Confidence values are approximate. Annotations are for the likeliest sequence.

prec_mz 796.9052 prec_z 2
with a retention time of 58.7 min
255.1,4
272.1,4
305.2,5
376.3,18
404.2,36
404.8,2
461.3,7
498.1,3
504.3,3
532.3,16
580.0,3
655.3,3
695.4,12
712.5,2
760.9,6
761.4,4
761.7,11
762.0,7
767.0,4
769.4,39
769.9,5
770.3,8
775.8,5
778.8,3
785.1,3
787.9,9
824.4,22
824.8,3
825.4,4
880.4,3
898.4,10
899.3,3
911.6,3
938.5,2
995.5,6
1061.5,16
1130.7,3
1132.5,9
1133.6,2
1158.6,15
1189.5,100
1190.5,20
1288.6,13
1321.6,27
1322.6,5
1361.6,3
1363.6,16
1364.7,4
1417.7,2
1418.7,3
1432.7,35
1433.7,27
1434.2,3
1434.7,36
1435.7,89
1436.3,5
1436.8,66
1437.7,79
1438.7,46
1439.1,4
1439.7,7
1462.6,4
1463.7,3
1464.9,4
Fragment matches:
255.1 y2-NH3
272.1 y2
376.3 a1
404.2 b1
461.3 b2
504.3 a3
532.3 b3
655.3 y5
695.4 b4
769.4 y7
787.9 precursor-H2O^2
824.4 b5
880.4 y8-H2O
898.4 y8
899.3 y8 13C
938.5 b7
995.5 b8
1061.5 y9
1132.5 y10
1133.6 y10 13C
1158.6 b9
1189.5 y11
1190.5 y11 13C
1321.6 b10
1322.6 b10 13C
1418.7 b11
Suggested sequence: [TMTpro]-VGAYEGGGYYPR, almost certain
Modified residues: a TMTpro tag on the N-terminus | Molecular formula: C67[13C]7H106N16[15N]2O21 | Theoretical neutral mass: 1591.7955 Da | Share of listed intensity explained: 43% | Bonds covered: 10 of 11 | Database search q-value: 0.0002 | Source protein: Secreted protein (KY5_7878, A0A291QN11) | Residues: 310-321 | Order taken from the database: none

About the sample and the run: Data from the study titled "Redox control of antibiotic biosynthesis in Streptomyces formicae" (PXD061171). This one is from Streptomyces formicae. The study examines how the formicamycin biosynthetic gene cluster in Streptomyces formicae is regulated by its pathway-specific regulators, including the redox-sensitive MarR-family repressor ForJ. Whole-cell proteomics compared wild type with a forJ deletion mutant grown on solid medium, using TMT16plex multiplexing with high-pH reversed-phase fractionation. Recorded for this sample: material: whole-cell biomass; medium: SFM agar; time: 5 days growth. Proteolysis was carried out with trypsin. Instrument and fragmentation method: Orbitrap Eclipse, CID. Low-resolution MS/MS; allow 0.5 m/z on fragment masses.